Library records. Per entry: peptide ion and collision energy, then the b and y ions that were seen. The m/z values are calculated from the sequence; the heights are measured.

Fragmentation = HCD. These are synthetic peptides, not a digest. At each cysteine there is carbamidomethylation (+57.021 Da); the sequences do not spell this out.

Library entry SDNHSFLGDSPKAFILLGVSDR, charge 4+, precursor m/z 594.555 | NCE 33
175.119/0.130 y1,238.627/0.020 y4++,290.146/0.020 y2,323.680/0.040 y6++,377.178/0.230 y3,454.168/0.040 b4,476.246/0.150 y4,533.268/1.000 y5
541.200/0.050 b5,643.294/0.010 b12++,646.352/0.360 y6,678.813/0.080 b13++,688.269/0.070 b6,752.347/0.210 b14++,759.436/0.050 y7,801.353/0.110 b7
808.889/0.190 b15++,858.374/0.040 b8,865.431/0.080 b16++,973.401/0.100 b9,1060.433/0.130 b10,1157.486/0.010 b11,1285.581/0.020 b12

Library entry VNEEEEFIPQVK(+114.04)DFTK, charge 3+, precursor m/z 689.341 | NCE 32
147.113/0.060 y1,214.119/0.130 b2,248.160/0.040 y2,343.161/0.060 b3,395.229/0.060 y3,472.204/0.040 b4,510.256/0.070 y4,538.790/0.590 y8++
595.332/0.020 y9++,601.246/0.030 b5,730.289/0.090 b6,752.394/0.180 y5,851.462/0.220 y6,877.357/0.070 b7,979.521/0.080 y7,990.441/0.010 b8
1076.573/1.000 y8,1189.658/0.050 y9,1336.726/0.020 y10

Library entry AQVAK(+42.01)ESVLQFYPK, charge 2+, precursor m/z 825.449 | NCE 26
147.113/0.040 y1,200.103/1.000 b2,244.166/0.540 y2,299.171/0.530 b3,370.208/0.210 b4,407.229/0.310 y3,540.314/0.190 b5,554.297/0.160 y4
640.848/0.110 y10++,669.357/0.120 b6,676.366/0.060 y11++,682.356/0.230 y5,725.901/0.100 y12++,756.389/0.050 b7,789.930/0.010 y13++,795.440/0.300 y6
855.457/0.060 b8,894.508/0.130 y7,968.541/0.040 b9,981.540/0.540 y8,1096.600/0.040 b10,1110.583/0.830 y9,1243.668/0.080 b11,1280.688/0.500 y10
1351.726/0.770 y11,1406.731/0.050 b12,1450.794/0.340 y12

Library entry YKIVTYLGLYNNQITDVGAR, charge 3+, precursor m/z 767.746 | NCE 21
292.166/0.133 b2,303.178/0.267 y3,402.246/0.133 y4,504.318/0.133 b4,517.273/0.133 y5,544.278/0.067 y10++,605.366/0.067 b5,618.321/1.000 y6
625.810/0.200 y11++,710.863/0.200 y13++,721.888/0.133 b12++,731.405/0.667 y7,767.405/0.800 y14++,785.917/0.333 b13++,842.459/0.200 b14++,859.463/0.133 y8
881.513/0.200 b7,899.460/0.067 y16++,938.535/0.067 b8,973.506/0.133 y9,1051.619/0.133 b9,1087.549/0.133 y10,1214.682/0.067 b10

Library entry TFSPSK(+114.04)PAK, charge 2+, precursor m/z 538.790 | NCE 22
147.113/0.020 y1,249.123/0.500 b2,315.203/0.070 y3,336.155/0.240 b3,371.216/0.150 y6++,414.732/0.530 y7++,488.267/0.060 y8++,644.373/0.030 y5
741.425/0.640 y6,762.378/0.050 b6,828.457/1.000 y7

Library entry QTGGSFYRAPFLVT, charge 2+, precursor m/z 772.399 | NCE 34
120.066/0.319 y1,219.134/0.722 y2,230.114/0.625 b2,287.135/0.056 b3,332.218/0.028 y3,344.156/0.069 b4,431.188/0.056 b5,449.214/0.028 b8++
484.733/0.097 b9++,533.259/0.111 b10++,576.339/0.083 y5,578.257/0.014 b6,606.793/0.208 b11++,647.376/0.028 y6,663.336/0.111 b12++,712.870/0.056 b13++
803.477/0.181 y7,897.421/0.167 b8,966.541/0.292 y8,968.458/0.194 b9,1065.511/0.042 b10,1113.609/0.236 y9,1200.641/0.153 y10,1212.580/0.375 b11
1257.663/0.181 y11,1314.684/1.000 y12,1325.664/0.403 b12,1415.732/0.194 y13,1424.732/0.014 b13

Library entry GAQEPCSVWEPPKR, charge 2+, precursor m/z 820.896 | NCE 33
129.066/0.120 b2,175.119/0.200 y1,257.124/0.250 b3,386.167/0.110 b4,400.267/0.060 y3,483.220/0.010 b5,497.319/1.000 y4,579.790/0.040 y9++
626.362/0.130 y5,628.316/0.360 y10++,692.838/0.020 y11++,730.282/0.020 b7,812.441/0.310 y6,829.351/0.030 b8,911.510/0.090 y7,998.542/0.140 y8
1015.430/0.010 b9,1144.473/0.030 b10,1158.572/0.080 y9,1255.625/0.720 y10,1384.668/0.080 y11